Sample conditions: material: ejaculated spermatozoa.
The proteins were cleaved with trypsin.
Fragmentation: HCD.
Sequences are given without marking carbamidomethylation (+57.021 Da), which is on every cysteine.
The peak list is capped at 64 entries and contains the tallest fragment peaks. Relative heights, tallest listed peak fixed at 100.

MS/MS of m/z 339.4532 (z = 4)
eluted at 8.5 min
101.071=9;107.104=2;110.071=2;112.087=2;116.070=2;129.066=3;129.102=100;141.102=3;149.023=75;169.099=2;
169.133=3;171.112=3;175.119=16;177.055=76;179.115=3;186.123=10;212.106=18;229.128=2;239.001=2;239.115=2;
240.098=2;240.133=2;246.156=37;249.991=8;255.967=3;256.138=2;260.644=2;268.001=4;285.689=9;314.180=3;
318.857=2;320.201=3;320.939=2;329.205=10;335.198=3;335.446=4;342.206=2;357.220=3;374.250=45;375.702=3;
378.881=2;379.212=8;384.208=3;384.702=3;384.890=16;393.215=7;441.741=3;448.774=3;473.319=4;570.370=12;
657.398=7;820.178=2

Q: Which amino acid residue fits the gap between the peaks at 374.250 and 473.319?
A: For a gap of 99.069, the match is valine (V), with residue mass 99.068.

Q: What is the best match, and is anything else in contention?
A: GKQQQKSPVKAR
Certainty: 99%

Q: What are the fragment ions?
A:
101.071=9 Q immonium;107.104=2 ?;110.071=2 ?;112.087=2 R-NH3 immonium;116.070=2 ?;129.066=3 ?;129.102=100 ?;141.102=3 ?;149.023=75 ?;169.099=2 b2-NH3;
169.133=3 ?;171.112=3 ?;175.119=16 y1;177.055=76 ?;179.115=3 y3-NH3 2+;186.123=10 b2;212.106=18 ?;229.128=2 y2-NH3;239.001=2 ?;239.115=2 ?;
240.098=2 ?;240.133=2 ?;246.156=37 y2;249.991=8 ?;255.967=3 ?;256.138=2 ?;260.644=2 ?;268.001=4 ?;285.689=9 y5 2+;314.180=3 b3;
318.857=2 ?;320.201=3 y6-H2O 2+;320.939=2 ?;329.205=10 y6 2+;335.198=3 precursor-NH3 4+;335.446=4 precursor-NH3 4+ isotope;342.206=2 ?;357.220=3 y3-NH3;374.250=45 y3;375.702=3 ?;
378.881=2 ?;379.212=8 ?;384.208=3 b7-H2O 2+;384.702=3 b7-NH3 2+;384.890=16 ?;393.215=7 b7 2+;441.741=3 b8 2+;448.774=3 ?;473.319=4 y4;570.370=12 y5;
657.398=7 y6;820.178=2 ?

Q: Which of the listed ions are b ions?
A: b2, b3, b7 and b8.

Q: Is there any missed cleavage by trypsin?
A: Missed cleavages: 3; C-terminal to K2, K6 and K10.

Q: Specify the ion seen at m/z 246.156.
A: You are looking at y2 at m/z 246.156, which corresponds to the last 2 residues (AR), charge 1+.